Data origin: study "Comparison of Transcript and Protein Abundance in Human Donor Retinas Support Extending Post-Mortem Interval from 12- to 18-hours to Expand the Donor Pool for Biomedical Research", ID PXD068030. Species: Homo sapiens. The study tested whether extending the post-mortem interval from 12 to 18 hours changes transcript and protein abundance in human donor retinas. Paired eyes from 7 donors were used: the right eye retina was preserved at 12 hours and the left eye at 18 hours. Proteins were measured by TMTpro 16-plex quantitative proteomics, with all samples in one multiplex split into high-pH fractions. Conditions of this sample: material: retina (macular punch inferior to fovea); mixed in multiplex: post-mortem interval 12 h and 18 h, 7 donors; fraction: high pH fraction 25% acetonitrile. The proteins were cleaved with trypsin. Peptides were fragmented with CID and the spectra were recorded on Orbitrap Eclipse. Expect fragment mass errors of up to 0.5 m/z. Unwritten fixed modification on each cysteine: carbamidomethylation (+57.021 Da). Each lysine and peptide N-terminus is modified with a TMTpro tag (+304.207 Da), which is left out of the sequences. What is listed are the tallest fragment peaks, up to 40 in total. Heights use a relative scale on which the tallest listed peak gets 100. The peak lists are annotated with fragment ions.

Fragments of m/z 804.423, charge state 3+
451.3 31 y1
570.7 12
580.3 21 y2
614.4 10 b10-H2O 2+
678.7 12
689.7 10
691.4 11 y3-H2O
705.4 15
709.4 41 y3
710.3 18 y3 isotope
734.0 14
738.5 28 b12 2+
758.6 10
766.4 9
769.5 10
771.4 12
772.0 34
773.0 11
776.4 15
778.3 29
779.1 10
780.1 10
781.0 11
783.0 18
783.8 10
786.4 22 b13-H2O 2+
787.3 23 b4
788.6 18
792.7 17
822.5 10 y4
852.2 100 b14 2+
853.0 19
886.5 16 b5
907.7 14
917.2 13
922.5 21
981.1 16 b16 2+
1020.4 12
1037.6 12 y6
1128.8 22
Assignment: YFATVGGSASETNIEEK (90%)
PTMs: only the fixed ones
Monoisotopic mass: 2410.2513 Da
Share of listed intensity explained: 48%
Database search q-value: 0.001
From protein: Unconventional myosin-Vb (MYO5B, Q9ULV0)
Protein positions: 179-195
Species: Homo sapiens
Order taken from the database: Y1-T4, G6-E11